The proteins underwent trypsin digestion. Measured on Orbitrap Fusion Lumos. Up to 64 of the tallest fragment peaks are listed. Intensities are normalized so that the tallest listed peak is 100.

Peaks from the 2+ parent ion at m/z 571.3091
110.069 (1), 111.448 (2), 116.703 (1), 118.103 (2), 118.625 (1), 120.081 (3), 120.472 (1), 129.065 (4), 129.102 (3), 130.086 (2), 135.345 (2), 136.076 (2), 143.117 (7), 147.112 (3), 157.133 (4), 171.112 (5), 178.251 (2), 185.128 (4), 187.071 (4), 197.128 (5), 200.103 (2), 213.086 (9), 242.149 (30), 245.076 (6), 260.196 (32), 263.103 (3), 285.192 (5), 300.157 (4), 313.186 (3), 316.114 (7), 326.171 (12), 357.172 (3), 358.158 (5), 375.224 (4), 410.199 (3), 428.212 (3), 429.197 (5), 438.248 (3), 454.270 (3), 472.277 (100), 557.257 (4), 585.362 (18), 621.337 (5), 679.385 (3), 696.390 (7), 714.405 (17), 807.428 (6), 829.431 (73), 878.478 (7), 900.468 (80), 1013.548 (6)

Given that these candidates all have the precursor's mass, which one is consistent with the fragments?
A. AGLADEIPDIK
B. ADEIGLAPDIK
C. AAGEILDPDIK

Best fit: A

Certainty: confident
Peaks accounted for: 147.112: y1, 260.196: y2, 375.224: y3, 472.277: y4, 585.362: y5, 714.405: y6, 829.431: y7, 900.468: y8, 1013.548: y9, 129.065: b2, 242.149: b3, 313.186: b4, 428.212: b5, 557.257: b6, 129.102: y1-H2O, 130.086: y1-NH3, 454.270: y4-H2O, 696.390: y6-H2O, 410.199: b5-H2O, 285.192: a4, 143.117: internal GL-CO, 157.133: internal LA-CO, 171.112: internal GL, 185.128: internal LA, 187.071: internal AD, 213.086: internal PD, 245.076: internal DE, 300.157: internal LAD, 316.114: internal ADE, 326.171: internal IPD, 358.158: internal DEI, 429.197: internal LADE